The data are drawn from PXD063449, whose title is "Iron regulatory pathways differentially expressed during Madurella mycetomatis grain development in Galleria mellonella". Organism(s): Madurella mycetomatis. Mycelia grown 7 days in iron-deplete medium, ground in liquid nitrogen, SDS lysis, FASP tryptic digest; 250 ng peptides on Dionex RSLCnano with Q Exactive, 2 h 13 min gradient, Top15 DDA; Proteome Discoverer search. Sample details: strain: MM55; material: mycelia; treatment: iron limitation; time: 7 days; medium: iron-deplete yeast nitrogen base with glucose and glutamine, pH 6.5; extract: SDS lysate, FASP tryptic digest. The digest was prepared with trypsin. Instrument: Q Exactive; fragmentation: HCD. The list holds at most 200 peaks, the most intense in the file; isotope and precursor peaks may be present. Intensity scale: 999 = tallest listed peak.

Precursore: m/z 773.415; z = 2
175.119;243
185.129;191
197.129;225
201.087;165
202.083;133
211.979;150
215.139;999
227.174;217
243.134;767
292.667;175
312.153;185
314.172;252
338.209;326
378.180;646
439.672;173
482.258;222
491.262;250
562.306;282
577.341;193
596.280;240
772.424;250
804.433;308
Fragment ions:
215.139 → a2
243.134 → b2
378.180 → y3
338.209 → b3-H2O
804.433 → y7
562.306 → y5
314.172 → internal LAE
491.262 → y4
227.174 → internal LL
185.129 → internal LA
201.087 → internal AE
Proposed peptides:
1. ELLAESVIEAIC(cam)AK (confidence 90%)
Chemical formula: C67H116N16O23S | Calculated mass: 1544.8120 Da | Matched intensity: 67% | Bond coverage: 5 of 13 | Neutral mass: 1544.815 Da